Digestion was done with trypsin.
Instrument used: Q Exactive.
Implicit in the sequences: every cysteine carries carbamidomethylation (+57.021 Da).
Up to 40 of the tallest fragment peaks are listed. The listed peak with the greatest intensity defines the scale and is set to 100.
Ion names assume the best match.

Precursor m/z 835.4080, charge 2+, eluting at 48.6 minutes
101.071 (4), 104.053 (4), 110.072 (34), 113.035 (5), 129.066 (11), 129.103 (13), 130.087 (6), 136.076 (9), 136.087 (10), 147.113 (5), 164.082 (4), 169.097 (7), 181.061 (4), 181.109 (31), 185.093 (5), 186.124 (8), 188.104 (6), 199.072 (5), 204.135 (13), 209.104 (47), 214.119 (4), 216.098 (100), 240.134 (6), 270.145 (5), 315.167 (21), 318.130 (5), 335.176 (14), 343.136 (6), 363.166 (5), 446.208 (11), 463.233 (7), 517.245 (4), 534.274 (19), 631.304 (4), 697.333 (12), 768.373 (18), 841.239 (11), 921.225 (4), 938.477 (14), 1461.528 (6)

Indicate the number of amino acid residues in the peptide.
Length: 16 residues.

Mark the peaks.
101.071 -> imm Q; 104.053 -> imm M; 129.103 -> y1-H2O; 130.087 -> y1-NH3; 136.076 -> imm Y; 147.113 -> y1; 186.124 -> y2-H2O; 188.104 -> a2; 199.072 -> b2-NH3; 204.135 -> y2; 214.119 -> int(NV); 216.098 -> b2; 315.167 -> b3; 335.176 -> y3; 363.166 -> int(YAQ); 446.208 -> y4-NH3; 463.233 -> y4; 517.245 -> y5-NH3; 534.274 -> y5; 697.333 -> y6; 768.373 -> y7; 938.477 -> y9

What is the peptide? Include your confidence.
TNVATNMGIAYAQMGK (very strong, 99%)